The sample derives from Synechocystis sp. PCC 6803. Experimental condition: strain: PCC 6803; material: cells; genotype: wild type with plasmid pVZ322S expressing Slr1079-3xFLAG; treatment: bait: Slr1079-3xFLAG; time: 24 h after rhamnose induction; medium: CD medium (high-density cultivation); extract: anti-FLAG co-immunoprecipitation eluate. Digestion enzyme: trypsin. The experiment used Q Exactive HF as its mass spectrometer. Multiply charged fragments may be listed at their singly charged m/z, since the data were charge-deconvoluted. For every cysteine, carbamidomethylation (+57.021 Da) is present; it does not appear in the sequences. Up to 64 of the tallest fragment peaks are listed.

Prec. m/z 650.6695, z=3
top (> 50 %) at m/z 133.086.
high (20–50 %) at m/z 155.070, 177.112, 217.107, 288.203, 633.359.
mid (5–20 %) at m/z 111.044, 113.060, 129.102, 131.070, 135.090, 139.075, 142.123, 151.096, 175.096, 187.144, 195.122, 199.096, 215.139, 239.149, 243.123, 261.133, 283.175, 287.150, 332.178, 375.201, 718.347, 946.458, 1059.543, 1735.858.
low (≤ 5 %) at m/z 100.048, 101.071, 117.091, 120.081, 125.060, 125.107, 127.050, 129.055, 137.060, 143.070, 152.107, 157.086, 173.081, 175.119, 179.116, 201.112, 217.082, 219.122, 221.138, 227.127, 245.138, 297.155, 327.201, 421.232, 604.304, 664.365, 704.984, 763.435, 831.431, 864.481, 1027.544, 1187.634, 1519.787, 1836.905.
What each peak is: 288.203 (y2); 187.144 (a2); 946.458 (y8); 215.139 (b2); 1735.858 (y15); 1059.543 (y9); 718.347 (y6); 1836.905 (y16); 831.431 (y7); 120.081 (F immonium); 1187.634 (y10); 1519.787 (y13); 175.119 (y1); 604.304 (y5); 101.071 (Q immonium)
Sequence: LTTDFGQKIDLNNSDIR (99%)
Formula: C83H136N24O30
Calculated mass: 1948.9854 Da
Error: +0.6 ppm
Matched intensity: 23%
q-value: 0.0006
Protein: Photosystem II extrinsic protein U (psbU, Q55332)
Protein positions: 45-61
Species: Synechocystis sp.